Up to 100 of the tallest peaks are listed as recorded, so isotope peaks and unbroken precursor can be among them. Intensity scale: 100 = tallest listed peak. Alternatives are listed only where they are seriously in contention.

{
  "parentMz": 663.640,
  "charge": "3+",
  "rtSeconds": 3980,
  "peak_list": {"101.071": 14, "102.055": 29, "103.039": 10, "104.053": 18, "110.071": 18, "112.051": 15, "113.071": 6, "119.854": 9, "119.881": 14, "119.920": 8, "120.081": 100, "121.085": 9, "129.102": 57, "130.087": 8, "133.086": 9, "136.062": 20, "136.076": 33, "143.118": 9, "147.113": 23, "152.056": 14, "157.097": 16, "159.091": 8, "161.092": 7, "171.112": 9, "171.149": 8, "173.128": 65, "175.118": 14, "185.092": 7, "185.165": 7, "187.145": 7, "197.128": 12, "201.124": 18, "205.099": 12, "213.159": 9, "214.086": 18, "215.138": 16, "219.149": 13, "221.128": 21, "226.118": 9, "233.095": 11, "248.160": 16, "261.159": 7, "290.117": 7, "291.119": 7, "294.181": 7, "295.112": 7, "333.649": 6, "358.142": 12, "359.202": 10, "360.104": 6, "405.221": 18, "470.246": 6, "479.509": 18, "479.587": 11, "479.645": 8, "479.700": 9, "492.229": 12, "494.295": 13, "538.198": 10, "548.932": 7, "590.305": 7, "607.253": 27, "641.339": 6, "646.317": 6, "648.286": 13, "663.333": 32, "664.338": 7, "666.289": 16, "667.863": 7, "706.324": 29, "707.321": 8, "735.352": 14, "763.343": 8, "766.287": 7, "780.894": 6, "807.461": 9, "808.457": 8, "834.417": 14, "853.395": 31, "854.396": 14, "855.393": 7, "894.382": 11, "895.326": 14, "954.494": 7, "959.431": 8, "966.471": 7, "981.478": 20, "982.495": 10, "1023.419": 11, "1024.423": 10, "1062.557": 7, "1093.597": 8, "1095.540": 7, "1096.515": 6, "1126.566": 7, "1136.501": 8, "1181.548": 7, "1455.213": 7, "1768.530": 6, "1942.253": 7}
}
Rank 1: KFM[Oxidation]QDPMEIFVDDETK
Est. probability: 99%
Modifications: oxidation on M3
Intensity explained: 40%
Backbone bonds with an ion: 10 of 15
Species: Homo sapiens
Assignments:
| m/z | ion |
|---|---|
| 147.113 | y_1 |
| 248.160 | y_2 |
| 492.229 | y_4 |
| 607.253 | y_5 |
| 706.324 | y_6 |
| 853.395 | y_7 |
| 966.471 | y_8 |
| 666.289 | b_5 |
| 333.649 | b_5^2 |
| 763.343 | b_6 |
| 894.382 | b_7 |
| 1023.419 | b_8 |
| 1136.501 | b_9 |
| 129.102 | y_1-H2O |
| 130.087 | y_1-NH3 |
| 648.286 | b_5-H2O |
| 959.431 | b_8-CH4SO |
| 735.352 | a_6 |
| 358.142 | internal-PME |
| 360.104 | internal-DDE |
| 538.198 | internal-FM[Oxidation]QD |
| 101.071 | Q immonium |
| 102.055 | E immonium |
| 104.053 | M immonium |
| 120.081 | F immonium |
| 121.085 | F immonium iso1 |
| 707.321 | y_6 iso1 |
| 854.396 | y_7 iso1 |
| 855.393 | y_7 iso2 |
| 1024.423 | b_8 iso1 |

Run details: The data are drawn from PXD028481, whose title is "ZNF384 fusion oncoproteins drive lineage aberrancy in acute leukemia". Material from Homo sapiens was analysed. The sample: extract: RIME chromatin immunoprecipitation. Peptides were produced with trypsin as the protease. The instrument in this experiment was Q Exactive; ions were fragmented by HCD.